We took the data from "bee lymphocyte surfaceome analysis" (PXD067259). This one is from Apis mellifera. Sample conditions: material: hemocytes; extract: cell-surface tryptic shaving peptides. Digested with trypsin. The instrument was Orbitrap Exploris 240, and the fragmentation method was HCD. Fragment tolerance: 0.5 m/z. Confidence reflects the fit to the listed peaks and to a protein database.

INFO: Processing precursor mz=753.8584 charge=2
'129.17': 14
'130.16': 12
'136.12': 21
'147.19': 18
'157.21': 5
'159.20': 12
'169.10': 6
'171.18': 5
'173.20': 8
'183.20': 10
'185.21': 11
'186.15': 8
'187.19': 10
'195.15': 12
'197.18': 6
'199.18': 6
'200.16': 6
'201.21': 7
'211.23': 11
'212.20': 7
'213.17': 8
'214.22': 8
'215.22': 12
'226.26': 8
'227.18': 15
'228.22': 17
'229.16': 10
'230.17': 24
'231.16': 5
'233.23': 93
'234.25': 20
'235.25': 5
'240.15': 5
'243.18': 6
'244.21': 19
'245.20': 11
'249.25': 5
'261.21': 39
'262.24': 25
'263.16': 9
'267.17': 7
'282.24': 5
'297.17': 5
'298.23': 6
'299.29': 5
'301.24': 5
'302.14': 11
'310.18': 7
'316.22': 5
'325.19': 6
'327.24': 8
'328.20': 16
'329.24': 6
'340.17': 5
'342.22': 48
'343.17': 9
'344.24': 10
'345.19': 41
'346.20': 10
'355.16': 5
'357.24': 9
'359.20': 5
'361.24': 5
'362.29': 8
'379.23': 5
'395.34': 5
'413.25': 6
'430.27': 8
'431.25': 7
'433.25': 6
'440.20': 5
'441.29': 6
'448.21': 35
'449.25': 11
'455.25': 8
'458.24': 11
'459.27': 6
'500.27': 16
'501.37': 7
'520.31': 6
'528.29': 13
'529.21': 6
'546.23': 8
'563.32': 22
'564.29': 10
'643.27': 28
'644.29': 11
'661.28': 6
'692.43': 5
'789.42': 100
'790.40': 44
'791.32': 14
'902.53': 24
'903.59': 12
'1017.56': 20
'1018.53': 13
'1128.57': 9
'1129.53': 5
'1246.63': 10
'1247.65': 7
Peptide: FLTQDLPEDWDK (almost certain, 99%)
PTMs: none; Bond coverage: 10 of 11; Protein: Protein disulfide-isomerase (LOC551435, A0A7M7SQD3); Order not fixed by the main ion series: F1-L2
Annotation: 789.42 (y6), 233.23 (a2), 790.40 (y6 M+1), 261.21 (b2), 448.21 (y3), 262.24 (y2), 902.53 (y7), 563.32 (y4), 1017.56 (y8), 244.21 (y2-H2O or b2-NH3), 147.19 (y1), 129.17 (y1-H2O), 1018.53 (y8 M+1), 159.20 (immonium W), 903.59 (y7 M+1), 449.25 (y3 M+1), 1246.63 (y10), 344.24 (b3-H2O), 564.29 (y4 M+1), 1128.57 (y9-NH3), 430.27 (y3-H2O), 362.29 (b3), 546.23 (y4-NH3), 1247.65 (y10 M+1), 243.18 (b2-H2O), 1129.53 (y9-NH3 M+1), 395.34 (y6 2+), 692.43 (y5)